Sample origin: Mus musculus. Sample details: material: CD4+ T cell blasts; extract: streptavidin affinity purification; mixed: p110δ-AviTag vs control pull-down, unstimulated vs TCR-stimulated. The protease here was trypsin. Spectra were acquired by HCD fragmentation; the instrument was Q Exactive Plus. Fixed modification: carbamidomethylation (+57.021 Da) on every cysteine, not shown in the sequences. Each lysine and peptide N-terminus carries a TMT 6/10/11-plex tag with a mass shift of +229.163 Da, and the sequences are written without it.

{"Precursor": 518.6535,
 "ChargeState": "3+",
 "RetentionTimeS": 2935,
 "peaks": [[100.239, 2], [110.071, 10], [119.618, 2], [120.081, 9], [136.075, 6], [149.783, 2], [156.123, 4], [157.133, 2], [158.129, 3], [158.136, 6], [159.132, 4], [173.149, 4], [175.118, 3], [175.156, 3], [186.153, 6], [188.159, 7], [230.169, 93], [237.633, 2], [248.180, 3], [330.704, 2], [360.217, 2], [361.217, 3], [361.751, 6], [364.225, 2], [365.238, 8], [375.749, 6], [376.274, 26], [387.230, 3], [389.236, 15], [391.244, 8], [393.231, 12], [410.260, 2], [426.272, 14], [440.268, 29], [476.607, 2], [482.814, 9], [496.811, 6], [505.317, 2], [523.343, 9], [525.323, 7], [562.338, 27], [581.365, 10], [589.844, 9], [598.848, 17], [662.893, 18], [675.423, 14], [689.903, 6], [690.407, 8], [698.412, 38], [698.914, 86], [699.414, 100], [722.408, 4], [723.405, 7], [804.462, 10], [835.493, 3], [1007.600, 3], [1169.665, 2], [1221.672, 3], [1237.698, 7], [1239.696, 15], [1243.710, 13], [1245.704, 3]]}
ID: YKELGEK
Estimated confidence: 99%
Elemental formula: C63[13C]12H123N12[15N]3O19
Theoretical neutral mass: 1552.9433 Da
Error: -3.0 ppm
Matched intensity: 35%
Bonds covered: 6 of 6
Order taken from the database: none
Matched peaks: 136.075 [imm. Y] | 230.169 [whole tag] | 365.238 [a1] | 375.749 [b2²⁺] | 376.274 [y1] | 393.231 [b1] | 440.268 [b3²⁺] | 496.811 [b4²⁺] | 505.317 [y2] | 525.323 [b5²⁺] | 562.338 [y3] | 581.365 [y6²⁺] | 589.844 [b6²⁺] | 675.423 [y4] | 804.462 [y5]